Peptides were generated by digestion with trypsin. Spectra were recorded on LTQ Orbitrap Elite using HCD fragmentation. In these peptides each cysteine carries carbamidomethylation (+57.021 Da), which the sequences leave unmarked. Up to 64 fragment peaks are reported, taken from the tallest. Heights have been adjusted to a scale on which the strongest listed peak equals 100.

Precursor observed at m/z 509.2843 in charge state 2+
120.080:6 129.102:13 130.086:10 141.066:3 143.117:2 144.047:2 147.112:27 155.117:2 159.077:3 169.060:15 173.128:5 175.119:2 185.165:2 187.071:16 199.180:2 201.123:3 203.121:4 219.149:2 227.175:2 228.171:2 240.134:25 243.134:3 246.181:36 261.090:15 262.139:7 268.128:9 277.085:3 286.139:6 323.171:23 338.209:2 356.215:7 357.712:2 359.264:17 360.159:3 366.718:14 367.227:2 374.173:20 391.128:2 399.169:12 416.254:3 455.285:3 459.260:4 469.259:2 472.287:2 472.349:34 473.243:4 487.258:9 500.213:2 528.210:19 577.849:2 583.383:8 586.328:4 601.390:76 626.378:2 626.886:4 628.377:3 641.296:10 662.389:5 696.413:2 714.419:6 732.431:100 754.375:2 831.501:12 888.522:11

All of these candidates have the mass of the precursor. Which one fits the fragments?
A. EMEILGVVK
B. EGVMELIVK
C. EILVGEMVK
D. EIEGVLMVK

Candidate B. The b and y ions that match come to 4 for A, 12 for B, 6 for C and 4 for D.

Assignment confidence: 0.99
Identified fragments: y6 at 732.431 | y5 at 601.390 | y2 at 246.181 | y4 at 472.349 | y1 at 147.112 | internal-MEL at 374.173 | b5-H2O at 528.210 | y3 at 359.264 | b2 at 187.071 | internal-ME at 261.090 | b2-H2O at 169.060 | y6^2 at 366.718 | y1-H2O at 129.102 | y7 at 831.501 | b4-H2O at 399.169 | y8 at 888.522 | b6-H2O at 641.296 | y1-NH3 at 130.086 | b3-H2O at 268.128 | internal-MELI at 487.258 | y5-H2O at 583.383 | internal-ELI at 356.215 | b3 at 286.139 | y6-H2O at 714.419 | internal-VMEL at 473.243 | internal-EL at 243.134 | internal-ELIV at 455.285 | y7^2 at 416.254 | a2 at 159.077 | internal-VME at 360.159 | internal-LI at 227.175 | y6-H2O^2 at 357.712 | internal-LI-CO at 199.180 | b7-H2O at 754.375 | y2-H2O at 228.171 | internal-ELI-H2O at 338.209